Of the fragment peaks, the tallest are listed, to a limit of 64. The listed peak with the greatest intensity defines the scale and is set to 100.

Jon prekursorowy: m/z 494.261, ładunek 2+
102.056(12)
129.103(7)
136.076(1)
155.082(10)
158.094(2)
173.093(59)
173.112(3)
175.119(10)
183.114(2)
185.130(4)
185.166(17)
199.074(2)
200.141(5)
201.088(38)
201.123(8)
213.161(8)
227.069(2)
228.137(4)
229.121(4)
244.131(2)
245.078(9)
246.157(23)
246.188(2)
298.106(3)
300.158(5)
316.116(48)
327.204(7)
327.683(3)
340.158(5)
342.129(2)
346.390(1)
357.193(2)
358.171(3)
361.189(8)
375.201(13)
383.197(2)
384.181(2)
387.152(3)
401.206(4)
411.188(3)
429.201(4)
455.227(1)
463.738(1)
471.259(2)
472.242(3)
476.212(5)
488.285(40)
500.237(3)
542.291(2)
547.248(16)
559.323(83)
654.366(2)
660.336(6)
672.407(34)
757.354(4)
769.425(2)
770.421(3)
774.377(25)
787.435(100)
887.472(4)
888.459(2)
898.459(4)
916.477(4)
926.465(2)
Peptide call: AEDLALEAR
Probability correct: 0.99
Modified residues: none
Molecular formula: C41H70N12O16
Cleavages seen: 8 of 8
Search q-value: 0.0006
Residues whose order the peaks leave open: none
Annotated peaks: y1 at 175.119, y2 at 246.157, y3 at 375.201, y4 at 488.285, y5 at 559.323, y6 at 672.407, y7 at 787.435, y8 at 916.477, b2 at 201.088, b3 at 316.116, b4 at 429.201, b5 at 500.237, y1-NH3 at 158.094, y3-H2O at 357.193, y3-NH3 at 358.171, y4-NH3 at 471.259, y5-NH3 at 542.291, y7-H2O at 769.425, b3-H2O at 298.106, b4-H2O at 411.188, a2 at 173.093, a4 at 401.206, a5 at 472.242, int LA at 185.130, int DL-CO at 201.123, int ED-H2O at 227.069, int DL at 229.121, int ED at 245.078, int DLA at 300.158, E immonium at 102.056

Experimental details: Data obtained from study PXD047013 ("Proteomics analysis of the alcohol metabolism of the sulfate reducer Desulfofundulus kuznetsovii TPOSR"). The sample comes from Desulfofundulus sp. TPOSR. Sample conditions: strain: TPOSR (DSM 110707); genome: GCF_011393055.1; material: cells; treatment: methanol (20 mM) as electron donor; time: mid-exponential phase. The protease used was trypsin. The spectra come from Orbitrap Exploris 480, and fragmentation was by HCD.